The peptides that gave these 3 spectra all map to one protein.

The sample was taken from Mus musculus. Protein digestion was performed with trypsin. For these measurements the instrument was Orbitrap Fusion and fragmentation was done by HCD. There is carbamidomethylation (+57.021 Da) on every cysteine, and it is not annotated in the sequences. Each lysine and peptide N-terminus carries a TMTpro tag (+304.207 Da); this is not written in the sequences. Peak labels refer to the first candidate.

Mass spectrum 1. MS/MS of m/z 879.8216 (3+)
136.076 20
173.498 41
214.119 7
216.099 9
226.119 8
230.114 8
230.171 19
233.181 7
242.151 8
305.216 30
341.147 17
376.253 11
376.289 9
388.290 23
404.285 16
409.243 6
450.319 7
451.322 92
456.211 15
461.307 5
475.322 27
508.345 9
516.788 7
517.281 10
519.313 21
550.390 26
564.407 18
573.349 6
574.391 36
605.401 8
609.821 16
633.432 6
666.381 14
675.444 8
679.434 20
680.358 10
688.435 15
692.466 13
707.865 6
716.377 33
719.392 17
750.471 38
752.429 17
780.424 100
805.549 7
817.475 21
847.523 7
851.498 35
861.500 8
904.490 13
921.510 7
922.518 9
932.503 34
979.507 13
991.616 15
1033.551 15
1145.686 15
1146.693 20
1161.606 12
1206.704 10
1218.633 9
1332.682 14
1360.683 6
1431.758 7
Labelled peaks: 451.322 [y1 +K], 550.390 [y2 +V], 679.434 [y3 +E], 750.471 [y4 +A], 991.616 [y6 +LQ], 1206.704 [y8 +SQ], 376.253 [b1 +A], 475.322 [b2 +V], 574.391 [b3 +V], 688.435 [b4 +N], 817.475 [b5 +E], 932.503 [b6 +D], 1033.551 [b7 +T], 1161.606 [b8 +Q], 1218.633 [b9 +G], 1332.682 [b10 +N], 1431.758 [b11 +V], 861.500 [y5-17], 305.216 [cleaved tag]
Interpretation: AVVNEDTQGNVSQLQAEVK
Posterior probability: 90%

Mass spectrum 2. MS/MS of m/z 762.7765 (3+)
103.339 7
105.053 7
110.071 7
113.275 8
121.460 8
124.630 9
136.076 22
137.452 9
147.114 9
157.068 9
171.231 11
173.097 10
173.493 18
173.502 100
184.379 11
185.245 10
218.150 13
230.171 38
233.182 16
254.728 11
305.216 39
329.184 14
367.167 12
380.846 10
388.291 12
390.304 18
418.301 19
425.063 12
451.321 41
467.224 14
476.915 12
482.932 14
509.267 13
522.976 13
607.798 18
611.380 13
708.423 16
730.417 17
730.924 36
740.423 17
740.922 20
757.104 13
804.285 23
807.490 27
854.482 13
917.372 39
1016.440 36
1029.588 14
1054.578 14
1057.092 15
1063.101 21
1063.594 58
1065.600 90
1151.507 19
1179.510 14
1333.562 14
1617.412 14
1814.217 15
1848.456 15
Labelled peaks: 451.321 [y1 +K], 708.423 [y3 +EQ], 807.490 [y4 +V], 418.301 [b1 +L], 611.380 [b5(2+)], 740.423 [b7(2+) +EE], 854.482 [b9(2+) +VE], 740.922 [y7-17(2+)], 390.304 [a1], 757.104 [precursor-17(3+)], 305.216 [cleaved tag]
Interpretation: LNQEKEEVEQK
Posterior probability: 99%

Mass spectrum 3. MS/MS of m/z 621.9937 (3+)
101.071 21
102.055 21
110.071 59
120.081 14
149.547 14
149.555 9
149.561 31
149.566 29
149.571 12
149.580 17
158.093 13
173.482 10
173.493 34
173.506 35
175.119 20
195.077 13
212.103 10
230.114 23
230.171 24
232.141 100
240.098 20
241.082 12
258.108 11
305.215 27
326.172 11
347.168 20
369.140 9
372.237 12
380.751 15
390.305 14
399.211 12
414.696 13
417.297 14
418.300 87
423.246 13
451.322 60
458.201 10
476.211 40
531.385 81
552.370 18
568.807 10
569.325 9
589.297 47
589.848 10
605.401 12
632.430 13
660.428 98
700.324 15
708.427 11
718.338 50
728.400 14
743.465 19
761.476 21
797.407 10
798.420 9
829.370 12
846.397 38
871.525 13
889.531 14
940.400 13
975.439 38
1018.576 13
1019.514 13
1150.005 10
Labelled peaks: 175.119 [y1 +R], 232.141 [y2 +G], 347.168 [y3 +D], 476.211 [y4 +E], 589.297 [y5 +I], 718.338 [y6 +E], 846.397 [y7 +Q], 975.439 [y8 +E], 418.300 [b1 +L], 531.385 [b2 +L], 660.428 [b3 +E], 761.476 [b4 +T], 889.531 [b5 +Q], 1018.576 [b6 +E], 158.093 [y1-17], 458.201 [y4-18], 700.324 [y6-18], 829.370 [y7-17], 414.696 [y7-18(2+)], 743.465 [b4-18], 871.525 [b5-18], 390.305 [a1], 632.430 [a3], 212.103 [internal TQ-18], 230.114 [internal TQ], 240.098 [internal QE-18], 258.108 [internal QE], 101.071 [Imm-Q], 102.055 [Imm-E], 305.215 [cleaved tag]
Interpretation: LLETQEQEIEDGR
Posterior probability: 99%

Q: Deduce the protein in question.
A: Kinesin-like protein KIF15 (Kif15, Q6P9L6).

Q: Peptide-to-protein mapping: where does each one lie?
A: AVVNEDTQGNVSQLQAEVK (367-385), LNQEKEEVEQK (1107-1117), LLETQEQEIEDGR (1155-1167).

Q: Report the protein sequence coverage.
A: Out of 1387 residues, 43; that is 3%.